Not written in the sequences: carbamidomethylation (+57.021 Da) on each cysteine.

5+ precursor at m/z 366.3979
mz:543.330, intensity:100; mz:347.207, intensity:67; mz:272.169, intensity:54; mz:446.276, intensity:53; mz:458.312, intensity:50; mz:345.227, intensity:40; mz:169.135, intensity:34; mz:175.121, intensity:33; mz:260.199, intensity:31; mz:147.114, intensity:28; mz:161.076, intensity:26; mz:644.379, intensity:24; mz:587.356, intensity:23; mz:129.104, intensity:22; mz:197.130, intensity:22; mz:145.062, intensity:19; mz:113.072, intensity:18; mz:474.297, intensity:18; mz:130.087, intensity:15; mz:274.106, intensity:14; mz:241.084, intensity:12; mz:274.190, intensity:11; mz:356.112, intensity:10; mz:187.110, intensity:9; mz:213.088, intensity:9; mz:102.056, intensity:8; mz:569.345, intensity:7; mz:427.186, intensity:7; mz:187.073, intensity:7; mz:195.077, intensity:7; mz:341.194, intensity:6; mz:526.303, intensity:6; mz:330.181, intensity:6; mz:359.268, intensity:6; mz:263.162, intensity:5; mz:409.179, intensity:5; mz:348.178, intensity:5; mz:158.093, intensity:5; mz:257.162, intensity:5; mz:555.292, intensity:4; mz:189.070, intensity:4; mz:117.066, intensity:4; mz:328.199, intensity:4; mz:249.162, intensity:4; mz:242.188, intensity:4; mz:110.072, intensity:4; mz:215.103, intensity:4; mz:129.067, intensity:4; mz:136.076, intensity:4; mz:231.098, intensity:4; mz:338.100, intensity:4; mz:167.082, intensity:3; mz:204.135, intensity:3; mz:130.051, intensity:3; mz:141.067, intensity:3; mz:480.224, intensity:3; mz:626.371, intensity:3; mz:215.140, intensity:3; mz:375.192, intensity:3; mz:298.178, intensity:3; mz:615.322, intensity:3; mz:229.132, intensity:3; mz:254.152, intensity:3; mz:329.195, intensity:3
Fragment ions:
147.114 y(1)+ +K
204.135 y(2)+ +G
341.194 y(3)+ +H
555.292 y(5)+ +VD
375.192 y(7)++ +GH
348.178 b(6)++
129.104 y(1)-H2O+
130.087 y(1)-NH3+
187.110 y(2)-NH3+
615.322 y(12)-H2O++
102.056 imm(E)
110.072 imm(H)
ID: SKEHVNIGTIGHVDHGK (fairly high)
Mods: none
Molecular formula: C78H126N26O25
Monoisotopic mass: 1826.9387 Da
Explained intensity: 12%
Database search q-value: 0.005
Neutral mass: 1826.953 Da
Order taken from the database: S1-N6, I7-I10, G11-H12, V13-D14

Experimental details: Digestion was done with trypsin. Peptides were fragmented with HCD and the spectra were recorded on Orbitrap Fusion Lumos.